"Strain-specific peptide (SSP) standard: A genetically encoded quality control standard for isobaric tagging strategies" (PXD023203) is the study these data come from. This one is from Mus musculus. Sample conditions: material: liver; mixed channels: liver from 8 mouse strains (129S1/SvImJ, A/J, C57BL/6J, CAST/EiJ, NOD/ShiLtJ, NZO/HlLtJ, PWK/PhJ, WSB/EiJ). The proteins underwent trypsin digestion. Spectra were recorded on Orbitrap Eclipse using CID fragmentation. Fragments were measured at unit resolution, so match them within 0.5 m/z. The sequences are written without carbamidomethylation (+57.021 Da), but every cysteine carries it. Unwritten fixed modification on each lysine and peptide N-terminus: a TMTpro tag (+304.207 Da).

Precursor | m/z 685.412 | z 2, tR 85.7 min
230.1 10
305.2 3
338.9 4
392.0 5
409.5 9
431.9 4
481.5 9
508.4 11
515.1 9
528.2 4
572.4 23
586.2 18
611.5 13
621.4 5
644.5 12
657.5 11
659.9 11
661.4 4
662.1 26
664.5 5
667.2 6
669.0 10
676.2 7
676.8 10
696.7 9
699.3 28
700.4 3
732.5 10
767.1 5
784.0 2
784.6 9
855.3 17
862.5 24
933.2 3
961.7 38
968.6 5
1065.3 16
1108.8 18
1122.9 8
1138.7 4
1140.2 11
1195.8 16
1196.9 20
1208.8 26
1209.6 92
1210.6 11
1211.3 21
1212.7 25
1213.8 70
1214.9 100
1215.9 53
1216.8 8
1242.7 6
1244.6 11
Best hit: PLALYVFSR
Est. probability: 0.99
Not ruled out: none in contention
Modified residues: only the fixed ones
Monoisotopic mass: 1368.8090 Da
Intensity explained: 24%
Bond coverage: 8 of 8
Neutral mass: 1368.809 Da
Order taken from the database: none
Annotation:
m/z 409.5: y3
m/z 508.4: y4
m/z 515.1: b2
m/z 586.2: b3
m/z 676.8: precursor-H2O++
m/z 699.3: b4
m/z 700.4: b4 M+1
m/z 784.6: y6
m/z 855.3: y7
m/z 862.5: b5
m/z 961.7: b6
m/z 968.6: y8
m/z 1108.8: b7
m/z 1195.8: b8